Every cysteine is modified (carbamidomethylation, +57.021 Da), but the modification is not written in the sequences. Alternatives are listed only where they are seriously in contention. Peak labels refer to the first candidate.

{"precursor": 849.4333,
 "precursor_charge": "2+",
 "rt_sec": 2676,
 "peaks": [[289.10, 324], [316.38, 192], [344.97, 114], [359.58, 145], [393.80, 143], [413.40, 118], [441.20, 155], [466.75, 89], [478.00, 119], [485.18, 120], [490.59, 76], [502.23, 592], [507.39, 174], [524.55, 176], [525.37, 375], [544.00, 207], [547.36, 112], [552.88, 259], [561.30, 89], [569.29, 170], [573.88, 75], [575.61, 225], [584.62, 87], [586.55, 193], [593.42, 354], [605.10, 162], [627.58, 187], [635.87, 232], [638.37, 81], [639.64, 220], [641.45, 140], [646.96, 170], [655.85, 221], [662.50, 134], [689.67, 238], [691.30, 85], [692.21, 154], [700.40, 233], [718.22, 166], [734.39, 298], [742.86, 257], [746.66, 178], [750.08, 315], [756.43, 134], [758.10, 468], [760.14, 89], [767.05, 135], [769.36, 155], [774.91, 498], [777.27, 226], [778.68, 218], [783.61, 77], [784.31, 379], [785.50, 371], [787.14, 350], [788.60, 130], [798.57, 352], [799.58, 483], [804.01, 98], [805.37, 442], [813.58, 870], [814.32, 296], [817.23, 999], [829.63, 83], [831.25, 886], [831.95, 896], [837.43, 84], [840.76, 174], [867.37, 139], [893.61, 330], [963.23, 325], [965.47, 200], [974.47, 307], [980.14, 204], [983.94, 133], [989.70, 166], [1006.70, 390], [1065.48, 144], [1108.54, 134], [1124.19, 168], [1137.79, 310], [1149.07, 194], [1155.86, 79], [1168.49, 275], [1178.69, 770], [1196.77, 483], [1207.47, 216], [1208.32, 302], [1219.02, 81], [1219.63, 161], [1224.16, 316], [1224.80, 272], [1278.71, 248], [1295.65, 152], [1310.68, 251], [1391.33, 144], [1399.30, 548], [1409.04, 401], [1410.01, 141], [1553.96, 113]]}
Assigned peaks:
289.10 y2
502.23 y4
778.68 y6
893.61 y7
1006.70 y8
1137.79 y9
1224.80 y10
1295.65 y11
1409.04 y12
561.30 b6
692.21 b7
805.37 b8
1196.77 b11
1310.68 b12
1278.71 y11-NH3
1065.48 b10-H2O
1178.69 b11-H2O
840.76 prec-H2O 2+
1410.01 y12 M+1
Likeliest peptide: STTLASMIDYINVNR
Estimated probability: 99%
Mods: none
Elemental formula: C72H120N20O25S
Precursor mass error: +3.9 ppm

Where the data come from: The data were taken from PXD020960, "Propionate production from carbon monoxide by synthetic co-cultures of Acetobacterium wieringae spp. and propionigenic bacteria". Organisms in this study: Acetobacterium wieringae and Anaerotignum neopropionicum DSM 3847. Recorded for this sample: strain: Acetobacterium wieringae strain JM + Anaerotignum neopropionicum DSM 3847; material: cell pellet; treatment: carbon monoxide with 20 mM acetate; medium: basal medium with 1 mM formate, 0.1 g/L yeast extract, 20 mM acetate, CO/N2/CO2 (50:30:20) headspace; time: day 4; extract: SDS lysate, in-gel trypsin digest; fraction: gel slice 1. Peptides were produced with trypsin as the protease. The instrument in this experiment was LTQ Orbitrap; ions were fragmented by CID. The fragment scans are low resolution (about ±0.5 m/z).